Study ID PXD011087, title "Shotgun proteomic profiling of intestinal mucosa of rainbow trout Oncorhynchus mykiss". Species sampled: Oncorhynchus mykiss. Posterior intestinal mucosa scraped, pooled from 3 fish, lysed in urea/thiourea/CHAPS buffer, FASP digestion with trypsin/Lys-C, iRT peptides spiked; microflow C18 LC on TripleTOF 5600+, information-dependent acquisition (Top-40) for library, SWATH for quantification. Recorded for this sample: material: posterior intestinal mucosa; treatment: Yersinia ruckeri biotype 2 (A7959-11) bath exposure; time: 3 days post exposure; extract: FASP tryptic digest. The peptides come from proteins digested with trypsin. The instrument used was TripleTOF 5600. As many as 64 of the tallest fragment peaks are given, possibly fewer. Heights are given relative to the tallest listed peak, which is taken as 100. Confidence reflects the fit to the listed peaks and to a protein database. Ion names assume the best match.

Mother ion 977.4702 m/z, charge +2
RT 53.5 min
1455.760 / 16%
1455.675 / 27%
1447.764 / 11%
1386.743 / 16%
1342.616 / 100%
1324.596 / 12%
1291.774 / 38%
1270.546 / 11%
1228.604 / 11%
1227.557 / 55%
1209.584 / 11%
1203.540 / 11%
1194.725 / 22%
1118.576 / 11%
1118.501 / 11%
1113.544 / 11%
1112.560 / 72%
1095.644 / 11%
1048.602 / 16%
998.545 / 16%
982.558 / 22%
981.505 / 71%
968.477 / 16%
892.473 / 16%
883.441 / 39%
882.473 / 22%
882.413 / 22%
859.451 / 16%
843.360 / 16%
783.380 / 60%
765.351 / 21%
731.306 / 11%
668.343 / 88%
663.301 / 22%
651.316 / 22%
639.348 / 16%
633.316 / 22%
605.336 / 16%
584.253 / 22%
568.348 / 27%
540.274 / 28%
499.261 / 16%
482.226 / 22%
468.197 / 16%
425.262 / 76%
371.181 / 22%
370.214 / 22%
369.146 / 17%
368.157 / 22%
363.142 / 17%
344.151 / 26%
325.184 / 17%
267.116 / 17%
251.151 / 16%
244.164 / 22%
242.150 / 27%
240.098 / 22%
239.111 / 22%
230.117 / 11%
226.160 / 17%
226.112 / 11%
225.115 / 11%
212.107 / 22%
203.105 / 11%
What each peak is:
mz,ion
1342.62,y11
668.34,y5
425.26,y3
1112.56,y9
981.51,y8
783.38,y6
1227.56,y10
1455.68,y12
242.15,b2
482.23,b4-NH3
370.21,b3
651.32,y5-NH3
663.30,y11-NH3^2
765.35,y6-H2O
251.15,internal-HL
499.26,b4
968.48,parent-H2O^2
1324.60,y11-H2O
1209.58,y10-H2O
Best match: LQQELDDMVVDQDHLR 0.99
Molecular formula: C81H132N24O30S; Precursor mass error: -0.2 ppm; Intensity explained: 48%; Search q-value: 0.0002; Measured neutral mass: 1952.926 Da; Residues the ladder does not order: L1-Q2, Q12-D13, H14-R16